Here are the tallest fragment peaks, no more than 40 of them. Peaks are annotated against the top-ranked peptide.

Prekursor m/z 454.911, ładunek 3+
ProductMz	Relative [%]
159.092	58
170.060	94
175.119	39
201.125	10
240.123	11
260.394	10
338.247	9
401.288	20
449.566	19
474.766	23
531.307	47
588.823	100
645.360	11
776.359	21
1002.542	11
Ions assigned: 588.823 -> y9^2+, 159.092 -> imm. W, 531.307 -> y8^2+, 175.119 -> y1, 474.766 -> y7^2+, 401.288 -> y3, 645.360 -> y5
Best candidate: WDLFREDLLR
Match confidence: 0.99
Modifications: none; Elemental formula: C63H95N17O17; Theoretical neutral mass: 1361.7092 Da; Intensity explained: 61%; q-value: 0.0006; Observed mass: 1361.711 Da

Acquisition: Species sampled: Mus musculus. Cleaved with trypsin. MS instrument: Orbitrap Exploris 480 | fragmentation: HCD.